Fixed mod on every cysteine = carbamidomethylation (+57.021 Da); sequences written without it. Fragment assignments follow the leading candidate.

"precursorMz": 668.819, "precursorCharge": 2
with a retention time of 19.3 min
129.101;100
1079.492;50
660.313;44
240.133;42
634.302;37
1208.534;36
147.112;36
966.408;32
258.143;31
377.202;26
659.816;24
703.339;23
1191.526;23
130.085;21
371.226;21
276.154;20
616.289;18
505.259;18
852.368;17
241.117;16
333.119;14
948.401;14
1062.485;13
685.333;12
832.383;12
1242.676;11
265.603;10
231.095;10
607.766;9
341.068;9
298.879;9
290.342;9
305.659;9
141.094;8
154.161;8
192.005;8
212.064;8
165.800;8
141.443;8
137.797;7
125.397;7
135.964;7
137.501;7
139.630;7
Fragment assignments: y1 = 147.112, y2 = 276.154, y3 = 377.202, y4 = 505.259, y5 = 634.302, y6 = 852.368, y7 = 966.408, y8 = 1079.492, y9 = 1208.534, b2 = 258.143, b3 = 371.226, b5 = 703.339, b6 = 832.383, y1-H2O = 129.101, y1-NH3 = 130.085, y5-H2O = 616.289, y7-H2O = 948.401, b2-H2O = 240.133, b2-NH3 = 241.117, b5-H2O = 685.333, p-H2O^2+ = 659.816, p-NH3^2+ = 660.313, int. TE = 231.095, int. NW[Dioxidation] = 333.119
Assignment: KELNW[Dioxidation]EQTEK - fairly confident, 90%
Modified residues: dioxidation on W5 | Elemental formula: C57H89N15O22 | Share of listed intensity explained: 78% | Bond coverage: 9 of 9 | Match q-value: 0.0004 | Protein's organism: Flavobacterium johnsoniae | Stretches of unproven order: none

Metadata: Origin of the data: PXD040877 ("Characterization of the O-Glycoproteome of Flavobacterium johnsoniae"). The material is from Flavobacterium johnsoniae UW101. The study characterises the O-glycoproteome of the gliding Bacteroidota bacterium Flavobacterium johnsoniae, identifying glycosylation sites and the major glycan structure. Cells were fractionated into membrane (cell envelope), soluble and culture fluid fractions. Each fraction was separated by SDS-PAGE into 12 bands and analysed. The sample: strain: UW101; material: soluble fraction; extract: SDS-PAGE gel bands, trypsin digest. Proteolysis was carried out with trypsin. Acquisition instrument: Orbitrap Fusion Lumos.